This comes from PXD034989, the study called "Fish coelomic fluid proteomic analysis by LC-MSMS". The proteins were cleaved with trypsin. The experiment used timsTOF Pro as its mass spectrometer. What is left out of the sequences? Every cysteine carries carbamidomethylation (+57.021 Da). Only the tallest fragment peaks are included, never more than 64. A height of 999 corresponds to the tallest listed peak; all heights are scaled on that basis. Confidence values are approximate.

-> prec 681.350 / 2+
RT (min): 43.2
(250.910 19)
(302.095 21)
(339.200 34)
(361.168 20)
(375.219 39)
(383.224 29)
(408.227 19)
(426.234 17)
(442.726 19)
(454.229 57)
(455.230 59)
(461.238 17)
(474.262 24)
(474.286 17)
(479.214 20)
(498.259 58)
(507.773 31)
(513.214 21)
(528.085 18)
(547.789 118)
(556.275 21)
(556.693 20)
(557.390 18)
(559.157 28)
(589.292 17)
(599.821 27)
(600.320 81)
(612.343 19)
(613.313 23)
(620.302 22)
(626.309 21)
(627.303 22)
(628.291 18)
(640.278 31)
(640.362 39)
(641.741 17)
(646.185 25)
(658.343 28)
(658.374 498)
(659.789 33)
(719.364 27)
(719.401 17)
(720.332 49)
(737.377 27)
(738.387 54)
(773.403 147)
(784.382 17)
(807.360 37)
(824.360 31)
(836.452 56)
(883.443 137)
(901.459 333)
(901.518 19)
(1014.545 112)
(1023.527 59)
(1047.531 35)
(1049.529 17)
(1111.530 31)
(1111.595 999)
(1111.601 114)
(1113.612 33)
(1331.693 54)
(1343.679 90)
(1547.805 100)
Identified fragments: 658.374 -> y6; 901.459 -> y8; 773.403 -> y7; 883.443 -> y8-H2O; 547.789 -> y10-NH3^2; 1111.601 -> y10; 1014.545 -> y9; 454.229 -> PLQD internal; 375.219 -> y3; 640.362 -> y6-H2O; 339.200 -> PLQ internal; 507.773 -> y9^2; 383.224 -> PSVV internal; 599.821 -> y11^2; 442.726 -> y8-NH3^2; 589.292 -> b5; 426.234 -> SPLQ internal; 461.238 -> b4; 474.286 -> y4
Assignment: YSPLQDPSVVEK [99%]
Formula: C61H96N14O21
Calculated monoisotopic mass: 1360.6874 Da
Matched intensity: 42%
Bond coverage: 8 of 11
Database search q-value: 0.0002
Residues whose order the peaks leave open: P7-S8, V10-K12